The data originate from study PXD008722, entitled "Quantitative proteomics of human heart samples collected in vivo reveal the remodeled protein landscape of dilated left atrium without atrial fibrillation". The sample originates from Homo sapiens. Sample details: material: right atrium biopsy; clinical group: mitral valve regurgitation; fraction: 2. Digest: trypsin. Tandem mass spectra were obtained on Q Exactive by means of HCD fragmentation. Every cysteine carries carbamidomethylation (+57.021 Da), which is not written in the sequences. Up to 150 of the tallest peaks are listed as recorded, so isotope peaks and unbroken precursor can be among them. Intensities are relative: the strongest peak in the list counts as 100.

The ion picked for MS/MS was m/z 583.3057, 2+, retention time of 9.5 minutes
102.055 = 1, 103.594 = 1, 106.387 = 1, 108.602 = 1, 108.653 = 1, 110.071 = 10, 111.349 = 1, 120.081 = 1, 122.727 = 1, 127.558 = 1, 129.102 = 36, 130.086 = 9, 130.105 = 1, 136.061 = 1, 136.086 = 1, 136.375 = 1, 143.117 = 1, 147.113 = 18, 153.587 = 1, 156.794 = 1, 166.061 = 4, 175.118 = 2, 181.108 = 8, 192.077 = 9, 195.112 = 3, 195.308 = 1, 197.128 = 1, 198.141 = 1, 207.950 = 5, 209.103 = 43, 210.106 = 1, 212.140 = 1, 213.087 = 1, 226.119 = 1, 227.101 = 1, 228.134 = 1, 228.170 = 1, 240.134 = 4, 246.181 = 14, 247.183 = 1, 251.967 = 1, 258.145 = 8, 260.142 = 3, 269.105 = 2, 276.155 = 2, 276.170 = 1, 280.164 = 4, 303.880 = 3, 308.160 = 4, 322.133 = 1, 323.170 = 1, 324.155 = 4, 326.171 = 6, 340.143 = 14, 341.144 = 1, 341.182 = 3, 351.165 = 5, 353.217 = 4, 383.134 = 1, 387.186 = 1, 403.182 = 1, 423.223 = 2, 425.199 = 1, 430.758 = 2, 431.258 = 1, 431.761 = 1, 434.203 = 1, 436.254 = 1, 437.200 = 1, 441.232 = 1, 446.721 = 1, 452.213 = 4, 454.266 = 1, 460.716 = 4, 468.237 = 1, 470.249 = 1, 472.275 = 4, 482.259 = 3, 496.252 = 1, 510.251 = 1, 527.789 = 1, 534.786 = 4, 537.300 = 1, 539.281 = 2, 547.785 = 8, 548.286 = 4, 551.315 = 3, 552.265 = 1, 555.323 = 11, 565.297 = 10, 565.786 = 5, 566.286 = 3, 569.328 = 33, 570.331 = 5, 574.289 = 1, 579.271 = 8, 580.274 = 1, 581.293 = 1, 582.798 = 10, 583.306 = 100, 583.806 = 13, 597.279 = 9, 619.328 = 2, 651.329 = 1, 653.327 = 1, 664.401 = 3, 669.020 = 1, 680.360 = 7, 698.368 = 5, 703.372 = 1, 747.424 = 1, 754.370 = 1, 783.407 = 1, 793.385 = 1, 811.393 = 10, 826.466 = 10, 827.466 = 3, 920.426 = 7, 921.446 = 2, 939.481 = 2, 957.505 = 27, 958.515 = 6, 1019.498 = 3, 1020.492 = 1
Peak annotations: immonium E = 102.055; immonium H = 110.071; y1-H2O = 129.102; y1-NH3 = 130.086; y1-H2O iso1 = 130.105; y1 = 147.113; a2 = 181.108; int(PP) = 195.112; b2 = 209.103; b2 iso1 = 210.106; int(EP) = 227.101; y2-H2O = 228.170; int(KE-H2O) = 240.134; y2 = 246.181; y2 iso1 = 247.183; int(KE) = 258.145; int(MK) = 260.142; int(HM) = 269.105; int(PEV-H2O) = 308.160; b3-H2O = 322.133; int(EPP) = 324.155; int(PEV) = 326.171; b3 = 340.143; b3 iso1 = 341.144; int(PPEV) = 423.223; y4-H2O = 454.266; b8++ = 460.716; b4 = 468.237; y8-H2O++ = 470.249; y4 = 472.275; b9++ = 510.251; y9++ = 547.785; y9++ iso1 = 548.286; y5-H2O = 551.315; y5 = 569.328; y5 iso1 = 570.331; b5-H2O = 579.271; b5-H2O iso1 = 580.274; p++ = 583.306; p++ iso1 = 583.806; b5 = 597.279; y6-H2O = 680.360; y6 = 698.368; y7 = 826.466; y7 iso1 = 827.466; b8 = 920.426; y8 = 957.505; y8 iso1 = 958.515; b9 = 1019.498
Likeliest peptide: AHMKEPPEVK
Reliability: secure, 99%
Competing matches: -
Chemical formula: C51H84N14O15S | Error: +0.6 ppm | Intensity explained: 74% | Bond coverage: 8 of 9 | From protein: Nebulette (NEBL, O76041) | Position in protein: 140-149 | Protein's organism: Homo sapiens | Measured neutral mass: 1164.597 Da | Peptide ends: one end was not made by the enzyme